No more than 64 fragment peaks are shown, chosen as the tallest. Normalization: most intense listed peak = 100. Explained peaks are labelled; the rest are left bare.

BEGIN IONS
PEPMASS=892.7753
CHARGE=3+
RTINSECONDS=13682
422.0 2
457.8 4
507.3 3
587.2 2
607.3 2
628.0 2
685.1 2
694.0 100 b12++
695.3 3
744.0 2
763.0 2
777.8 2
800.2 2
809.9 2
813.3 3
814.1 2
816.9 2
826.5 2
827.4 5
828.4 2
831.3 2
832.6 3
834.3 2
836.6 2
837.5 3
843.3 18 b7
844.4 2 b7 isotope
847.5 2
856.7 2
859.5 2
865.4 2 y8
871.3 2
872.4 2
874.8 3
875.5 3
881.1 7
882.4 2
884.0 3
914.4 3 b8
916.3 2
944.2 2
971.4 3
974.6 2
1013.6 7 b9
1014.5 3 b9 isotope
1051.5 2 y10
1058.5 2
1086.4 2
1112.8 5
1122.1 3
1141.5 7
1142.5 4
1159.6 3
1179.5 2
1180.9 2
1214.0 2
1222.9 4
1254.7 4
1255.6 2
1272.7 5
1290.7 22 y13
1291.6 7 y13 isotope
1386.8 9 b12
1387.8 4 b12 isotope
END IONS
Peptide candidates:
1) [TMT6plex]-SAGDLGIAVC[Carbamidomethyl]NVPAASVEETADSTL, fairly high, 90%
Molecular formula: C109[13C]4H187N28[15N]O43S
Theoretical neutral mass: 2675.3163 Da
Bond coverage: 6 of 24
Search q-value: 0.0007
Source protein: C-terminal-binding protein 1 (Ctbp1, Q9Z2F5)
Location: 98-122
Observed mass: 2675.304 Da
Cleavage: one end was not made by the enzyme

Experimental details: Source organism: Rattus norvegicus. The sample: strain: Han Wistar (RjHan:WI); time: 12 weeks on diet; diet: CDAA and CSAA animals mixed in one TMT plex. Proteins were subjected to digestion with trypsin. The measurements used Orbitrap Fusion Lumos as the mass spectrometer and CID for fragmentation. Fragment m/z values are accurate only to about 0.5.